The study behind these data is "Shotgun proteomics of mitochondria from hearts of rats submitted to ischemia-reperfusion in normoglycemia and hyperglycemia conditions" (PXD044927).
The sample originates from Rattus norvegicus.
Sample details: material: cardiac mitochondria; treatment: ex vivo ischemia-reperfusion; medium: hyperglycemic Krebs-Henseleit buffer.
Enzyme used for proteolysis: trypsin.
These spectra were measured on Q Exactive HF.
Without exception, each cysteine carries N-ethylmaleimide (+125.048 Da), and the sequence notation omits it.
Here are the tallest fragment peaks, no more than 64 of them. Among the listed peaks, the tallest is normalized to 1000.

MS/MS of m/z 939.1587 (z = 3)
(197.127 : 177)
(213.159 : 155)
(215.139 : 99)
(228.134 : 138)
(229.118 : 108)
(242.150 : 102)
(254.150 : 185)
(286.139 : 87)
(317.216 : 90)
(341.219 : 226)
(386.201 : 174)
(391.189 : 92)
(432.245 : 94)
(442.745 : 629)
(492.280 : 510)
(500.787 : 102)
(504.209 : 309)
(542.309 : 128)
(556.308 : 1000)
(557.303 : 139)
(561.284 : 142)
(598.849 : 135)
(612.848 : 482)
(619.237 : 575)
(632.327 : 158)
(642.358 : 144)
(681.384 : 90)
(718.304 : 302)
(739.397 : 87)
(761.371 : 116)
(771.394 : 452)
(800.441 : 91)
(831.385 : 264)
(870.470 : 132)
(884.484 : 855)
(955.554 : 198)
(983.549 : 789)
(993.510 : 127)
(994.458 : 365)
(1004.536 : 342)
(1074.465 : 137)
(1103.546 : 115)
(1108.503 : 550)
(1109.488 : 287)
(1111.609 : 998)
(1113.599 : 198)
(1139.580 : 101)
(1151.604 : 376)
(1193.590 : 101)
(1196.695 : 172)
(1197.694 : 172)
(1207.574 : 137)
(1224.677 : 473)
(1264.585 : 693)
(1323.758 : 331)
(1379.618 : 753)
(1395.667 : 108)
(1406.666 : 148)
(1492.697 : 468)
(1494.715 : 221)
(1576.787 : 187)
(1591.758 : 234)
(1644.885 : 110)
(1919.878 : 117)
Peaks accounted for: {"504.21": "y3", "619.24": "y4", "718.30": "y5", "831.39": "y6", "994.46": "y7", "1108.50": "y8", "1207.57": "y9", "1264.59": "y10", "1379.62": "y11", "1492.70": "y12", "1591.76": "y13", "642.36": "b6", "771.39": "b7", "386.20": "b7++", "884.48": "b8", "442.75": "b8++", "983.55": "b9", "492.28": "b9++", "1111.61": "b10", "556.31": "b10++", "1224.68": "b11", "612.85": "b11++", "1323.76": "b12", "955.55": "a9", "1196.70": "a11", "213.16": "int. LV", "228.13": "int. VQ", "229.12": "int. EV", "242.15": "int. QI", "286.14": "int. IDG", "341.22": "int. LVQ", "1197.69": "a11 isotope"}
Proposed sequence: IGRSEVELVQIVIDGVNYLVDCEK
Confidence: 99%
Next best: none close
Modified residues: only the fixed ones
Calculated mass: 2814.4473 Da
Precursor error: +2.5 ppm
From protein: Creatine kinase S-type, mitochondrial (Ckmt2, P09605)
Residues: 376-399
Organism: Rattus norvegicus
Stretches of unproven order: I1-V6, C22-K24